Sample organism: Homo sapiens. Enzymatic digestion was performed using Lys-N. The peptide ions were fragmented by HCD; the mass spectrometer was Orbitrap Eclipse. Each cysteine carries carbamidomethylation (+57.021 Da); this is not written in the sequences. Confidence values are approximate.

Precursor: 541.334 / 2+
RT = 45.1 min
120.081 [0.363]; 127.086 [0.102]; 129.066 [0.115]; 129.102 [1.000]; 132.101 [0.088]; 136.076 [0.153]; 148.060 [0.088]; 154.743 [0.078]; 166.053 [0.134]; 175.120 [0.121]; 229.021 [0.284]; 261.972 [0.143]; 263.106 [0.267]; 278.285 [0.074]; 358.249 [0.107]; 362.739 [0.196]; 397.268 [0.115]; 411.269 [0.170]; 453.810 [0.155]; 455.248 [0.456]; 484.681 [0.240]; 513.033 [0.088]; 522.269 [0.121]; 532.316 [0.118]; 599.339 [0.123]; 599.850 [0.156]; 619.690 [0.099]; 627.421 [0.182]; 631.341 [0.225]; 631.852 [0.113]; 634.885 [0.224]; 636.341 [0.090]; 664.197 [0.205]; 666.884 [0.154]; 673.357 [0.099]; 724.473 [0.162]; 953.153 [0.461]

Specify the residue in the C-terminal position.
Glutamate, symbol E.

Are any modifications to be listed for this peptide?
No, there is none to report.

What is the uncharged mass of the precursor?
(m/z − 1.00728) × 2 = 1080.653 Da.

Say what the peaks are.
y1 = 148.060 | y4 = 455.248 | b3 = 358.249 | b6 = 627.421 | b7 = 724.473 | b7++ = 362.739 | b8++ = 411.269

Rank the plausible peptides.
KTKVGLPPLE
Conf.: near certain, 99%